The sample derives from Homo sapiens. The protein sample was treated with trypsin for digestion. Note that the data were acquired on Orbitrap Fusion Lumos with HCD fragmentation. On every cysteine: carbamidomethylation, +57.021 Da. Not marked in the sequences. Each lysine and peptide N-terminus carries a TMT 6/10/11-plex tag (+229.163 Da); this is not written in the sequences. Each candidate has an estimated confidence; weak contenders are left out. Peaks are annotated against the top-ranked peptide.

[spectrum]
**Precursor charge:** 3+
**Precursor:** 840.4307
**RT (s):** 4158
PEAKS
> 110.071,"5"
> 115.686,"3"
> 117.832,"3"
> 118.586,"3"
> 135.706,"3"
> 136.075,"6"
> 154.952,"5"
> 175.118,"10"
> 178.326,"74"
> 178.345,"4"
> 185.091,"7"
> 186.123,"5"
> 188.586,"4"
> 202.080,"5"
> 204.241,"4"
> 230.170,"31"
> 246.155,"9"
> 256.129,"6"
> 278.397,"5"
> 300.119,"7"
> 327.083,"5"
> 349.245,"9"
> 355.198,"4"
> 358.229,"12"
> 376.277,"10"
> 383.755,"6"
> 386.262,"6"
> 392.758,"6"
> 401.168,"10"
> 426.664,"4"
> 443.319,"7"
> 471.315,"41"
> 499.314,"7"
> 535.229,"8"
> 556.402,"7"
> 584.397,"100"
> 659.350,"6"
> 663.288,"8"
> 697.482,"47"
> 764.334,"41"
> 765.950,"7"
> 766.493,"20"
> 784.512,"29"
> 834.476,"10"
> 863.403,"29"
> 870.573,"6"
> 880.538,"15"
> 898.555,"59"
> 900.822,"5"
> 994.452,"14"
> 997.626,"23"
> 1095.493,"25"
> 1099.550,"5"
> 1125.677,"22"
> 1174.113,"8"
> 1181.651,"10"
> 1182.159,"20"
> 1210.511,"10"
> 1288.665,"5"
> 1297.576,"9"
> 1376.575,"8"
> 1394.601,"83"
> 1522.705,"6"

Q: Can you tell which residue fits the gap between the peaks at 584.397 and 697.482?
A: The gap amounts to 113.085; the matching residue is leucine or isoleucine (L/I) at residue mass 113.084.

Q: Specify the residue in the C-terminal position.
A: The residue is arginine (R).

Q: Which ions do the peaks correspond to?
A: y1 (175.118) | y2 (246.155) | y4 (535.229) | y5 (663.288) | y6 (764.334) | y7 (863.403) | y8 (994.452) | y9 (1095.493) | y10 (1210.511) | y12 (1394.601) | b2 (358.229) | b3 (471.315) | b4 (584.397) | b5 (697.482) | b6 (784.512) | b7 (898.555) | b8 (997.626) | b9 (1125.677) | b6-18 (766.493) | b7-18 (880.538) | a3 (443.319) | a4 (556.402) | internal-PS (185.091) | internal-PSD (300.119) | internal-PSDT (401.168) | intact tag (230.170)

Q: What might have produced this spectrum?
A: GALILSNVQPSDTMVTQCEAR
Confidence: confident

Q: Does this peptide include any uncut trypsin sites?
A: Zero missed sites.

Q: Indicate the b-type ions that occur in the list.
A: b2, b3, b4, b5, b6, b7, b8 and b9.

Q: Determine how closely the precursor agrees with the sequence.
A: The m/z should be 840.4314 in theory, so the error is -0.8 ppm.

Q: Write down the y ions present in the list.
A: y1, y2, y4, y5, y6, y7, y8, y9, y10 and y12.